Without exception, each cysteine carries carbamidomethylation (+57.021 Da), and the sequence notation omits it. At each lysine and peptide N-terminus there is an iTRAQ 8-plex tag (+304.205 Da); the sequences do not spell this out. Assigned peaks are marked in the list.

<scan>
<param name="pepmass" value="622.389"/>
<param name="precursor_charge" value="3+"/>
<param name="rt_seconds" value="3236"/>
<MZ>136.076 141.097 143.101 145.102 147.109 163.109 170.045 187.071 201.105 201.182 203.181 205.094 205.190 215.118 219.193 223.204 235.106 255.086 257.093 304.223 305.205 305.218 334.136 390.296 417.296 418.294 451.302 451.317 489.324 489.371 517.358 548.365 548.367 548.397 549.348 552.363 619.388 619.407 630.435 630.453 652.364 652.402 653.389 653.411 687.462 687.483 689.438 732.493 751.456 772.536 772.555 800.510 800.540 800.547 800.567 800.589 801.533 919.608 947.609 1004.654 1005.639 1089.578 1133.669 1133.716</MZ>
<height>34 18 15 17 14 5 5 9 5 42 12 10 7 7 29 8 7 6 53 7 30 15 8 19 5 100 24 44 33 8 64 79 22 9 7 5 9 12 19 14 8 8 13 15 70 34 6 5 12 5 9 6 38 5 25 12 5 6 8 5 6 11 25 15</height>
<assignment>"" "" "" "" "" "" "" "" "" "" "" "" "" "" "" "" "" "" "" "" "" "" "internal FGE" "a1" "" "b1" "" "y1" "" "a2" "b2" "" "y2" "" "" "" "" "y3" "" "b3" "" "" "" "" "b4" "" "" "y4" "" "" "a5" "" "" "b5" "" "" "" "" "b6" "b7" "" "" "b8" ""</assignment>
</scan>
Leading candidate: IVLGLFGEIAPK - near certain, 99%
PTMs: only the fixed ones
Molecular formula: C75[13C]14H149N19[15N]2O21
Calculated mass: 1864.1647 Da
Matched intensity: 35%
Residues the ladder does not order: none

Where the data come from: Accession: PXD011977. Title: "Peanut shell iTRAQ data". Sample source (organism): Arachis hypogaea. The sample: run type: fraction series; material: shell; extract: high-pH reversed-phase peptide fraction; itraq channels: mixed treatment conditions. Proteins were digested with trypsin. Measurements were performed with TripleTOF 5600 as the instrument.